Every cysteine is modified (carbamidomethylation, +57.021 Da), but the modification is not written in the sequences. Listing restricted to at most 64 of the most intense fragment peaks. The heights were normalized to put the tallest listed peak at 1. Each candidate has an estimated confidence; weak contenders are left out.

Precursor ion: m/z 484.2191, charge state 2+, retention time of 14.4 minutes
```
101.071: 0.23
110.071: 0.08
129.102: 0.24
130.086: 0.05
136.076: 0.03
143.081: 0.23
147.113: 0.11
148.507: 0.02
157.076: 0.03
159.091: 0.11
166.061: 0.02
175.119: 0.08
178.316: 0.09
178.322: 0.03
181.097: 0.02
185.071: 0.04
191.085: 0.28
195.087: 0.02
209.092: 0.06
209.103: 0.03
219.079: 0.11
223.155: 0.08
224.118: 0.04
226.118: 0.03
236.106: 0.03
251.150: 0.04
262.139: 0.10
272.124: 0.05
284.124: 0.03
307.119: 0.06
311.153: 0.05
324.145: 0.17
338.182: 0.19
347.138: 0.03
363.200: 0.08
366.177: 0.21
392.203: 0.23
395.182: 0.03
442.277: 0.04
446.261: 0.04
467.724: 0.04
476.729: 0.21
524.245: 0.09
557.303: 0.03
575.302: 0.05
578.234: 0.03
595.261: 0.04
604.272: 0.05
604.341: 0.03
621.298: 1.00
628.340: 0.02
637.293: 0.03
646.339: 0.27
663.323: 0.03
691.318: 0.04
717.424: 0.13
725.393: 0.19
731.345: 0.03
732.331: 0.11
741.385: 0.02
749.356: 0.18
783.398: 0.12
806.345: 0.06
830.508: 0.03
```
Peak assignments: y5 = 621.298; a2 = 191.085; immonium Q = 101.071; y6-H2O++ = 366.177; y2 = 338.182; y6 = 749.356; b2 = 219.079; y6-NH3 = 732.331; y4 = 524.245; y1 = 175.119; y5++ = 311.153; y5-NH3 = 604.272; y6-H2O = 731.345; b3 = 347.138; PGE internal = 284.124; immonium Y = 136.076
Candidates:
  SMQPGEYR	99%
Theoretical neutral mass: 966.4229 Da | Error: +0.8 ppm | Bond coverage: 5 of 7 | Neutral mass: 966.424 Da

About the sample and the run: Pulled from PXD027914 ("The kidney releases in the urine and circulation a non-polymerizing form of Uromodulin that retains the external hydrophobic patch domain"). The sample: organism: Homo sapiens; method: Orbitrap Fusion Lumos, trypsin digest, EThcD. The sample was digested using trypsin. Precursors were fragmented using HCD.